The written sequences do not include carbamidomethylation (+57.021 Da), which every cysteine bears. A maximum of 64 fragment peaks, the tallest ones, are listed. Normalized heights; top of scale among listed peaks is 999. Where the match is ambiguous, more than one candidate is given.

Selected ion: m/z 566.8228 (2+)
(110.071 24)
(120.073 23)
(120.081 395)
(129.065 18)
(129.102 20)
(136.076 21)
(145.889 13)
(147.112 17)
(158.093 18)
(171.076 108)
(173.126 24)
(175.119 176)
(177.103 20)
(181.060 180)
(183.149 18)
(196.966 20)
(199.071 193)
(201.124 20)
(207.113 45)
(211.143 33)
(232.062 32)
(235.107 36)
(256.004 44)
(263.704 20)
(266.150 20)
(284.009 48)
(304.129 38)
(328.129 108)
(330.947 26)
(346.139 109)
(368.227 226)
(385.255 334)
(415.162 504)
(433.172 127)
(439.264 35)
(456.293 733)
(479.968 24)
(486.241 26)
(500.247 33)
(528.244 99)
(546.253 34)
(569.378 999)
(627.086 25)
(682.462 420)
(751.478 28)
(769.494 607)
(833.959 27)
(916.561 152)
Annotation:
175.119  y(1)+
385.255  y(3)+
456.293  y(4)+
569.378  y(5)+
682.462  y(6)+
769.494  y(7)+
916.561  y(8)+
158.093  y(1)-NH3+
368.227  y(3)-NH3+
439.264  y(4)-NH3+
751.478  y(7)-H2O+
199.071  b(2)-H2O+
346.139  b(3)-H2O+
433.172  b(4)-H2O+
546.253  b(5)-H2O+
183.149  PI-CO internal
201.124  SL internal
207.113  SF-CO internal
211.143  PI internal
235.107  SF internal
120.081  immonium F
Peptide call: (+42.01)-SSFSLLAPIR, 0.99
Chemical formula: C52H85N13O15; Monoisotopic mass: 1131.6288 Da; Share of listed intensity explained: 75%; Source protein: Phosphatidylinositol polyphosphate 5-phosphatase type IV (INPP5E, Q9NRR6); Protein's organism: Homo sapiens; Neutral mass: 1131.631 Da

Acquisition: Biological source: Homo sapiens. The sample was digested using trypsin. Precursor fragmentation: HCD.